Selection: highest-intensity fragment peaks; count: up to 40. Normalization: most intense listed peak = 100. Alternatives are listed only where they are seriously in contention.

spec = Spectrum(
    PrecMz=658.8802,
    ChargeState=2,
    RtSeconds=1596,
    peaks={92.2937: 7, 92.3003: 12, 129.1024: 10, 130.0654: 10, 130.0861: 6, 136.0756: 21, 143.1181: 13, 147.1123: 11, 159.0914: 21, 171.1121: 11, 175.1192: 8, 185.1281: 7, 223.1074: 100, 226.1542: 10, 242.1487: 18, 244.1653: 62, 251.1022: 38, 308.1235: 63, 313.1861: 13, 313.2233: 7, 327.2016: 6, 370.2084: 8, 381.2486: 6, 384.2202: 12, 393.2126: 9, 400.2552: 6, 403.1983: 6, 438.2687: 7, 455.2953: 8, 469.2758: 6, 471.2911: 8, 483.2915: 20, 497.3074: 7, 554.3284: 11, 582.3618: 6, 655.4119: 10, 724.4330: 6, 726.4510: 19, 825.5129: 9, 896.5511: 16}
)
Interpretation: SYGLAVAALAGVPK [near certain, 99%]
Mods: none
Bond coverage: 10 of 13
Precursor neutral mass: 1315.746 Da
Ion assignments:
129.1024,y(1)-H2O
130.0861,y(1)-NH3
136.0756,Imm-Y
143.1181,int GL-CO
147.1123,y(1)
171.1121,int GL
185.1281,int LA
223.1074,a(2)
226.1542,y(2)-H2O
242.1487,int GLA
244.1653,y(2)
251.1022,b(2)
308.1235,b(3)
313.1861,int AVAA
327.2016,int AALA
400.2552,y(4)
403.1983,b(4)-H2O
471.2911,y(5)
655.4119,y(7)
726.4510,y(8)
825.5129,y(9)
896.5511,y(10)

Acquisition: The proteins underwent trypsin digestion. Precursors were fragmented using HCD.